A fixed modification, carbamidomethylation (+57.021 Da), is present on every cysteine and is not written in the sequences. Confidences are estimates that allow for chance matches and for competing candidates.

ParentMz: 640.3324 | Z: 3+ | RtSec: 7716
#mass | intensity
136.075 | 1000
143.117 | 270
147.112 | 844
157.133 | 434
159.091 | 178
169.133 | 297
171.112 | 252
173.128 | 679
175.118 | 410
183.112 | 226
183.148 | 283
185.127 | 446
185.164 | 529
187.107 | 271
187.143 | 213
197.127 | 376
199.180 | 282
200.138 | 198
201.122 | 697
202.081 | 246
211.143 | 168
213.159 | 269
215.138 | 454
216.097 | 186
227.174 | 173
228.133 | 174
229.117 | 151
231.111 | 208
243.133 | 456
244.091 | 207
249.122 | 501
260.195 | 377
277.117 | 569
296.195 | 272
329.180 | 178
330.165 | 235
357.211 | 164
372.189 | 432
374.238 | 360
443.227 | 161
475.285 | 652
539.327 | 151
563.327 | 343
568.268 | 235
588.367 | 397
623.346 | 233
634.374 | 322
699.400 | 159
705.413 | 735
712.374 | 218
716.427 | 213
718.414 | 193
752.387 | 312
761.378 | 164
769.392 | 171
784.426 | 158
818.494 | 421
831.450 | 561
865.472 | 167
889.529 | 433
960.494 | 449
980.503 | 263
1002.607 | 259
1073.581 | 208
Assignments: 147.112 y1, 173.128 a2, 183.112 b2-H2O, 201.122 b2, 260.195 y2, 296.195 b3-H2O, 329.180 internal LTN, 330.165 internal SIE, 357.211 y3-NH3, 374.238 y3, 475.285 y4, 588.367 y5, 699.400 y6-NH3, 716.427 y6, 831.450 y7, 960.494 y8, 1073.581 y9
Putative peptide: ISIEMNGTLEDQLTNLK
Conf.: secure
Modified residues: none; Share of listed intensity explained: 31%; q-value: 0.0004; Species: Sparus aurata; Measured neutral mass: 1917.975 Da; Stretches of unproven order: I1-S2, I3-T8

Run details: Sample from Sparus aurata. Recorded for this sample: material: skin mucus; treatment: hypoxia. Digestion protease: trypsin. Data were collected on Q Exactive.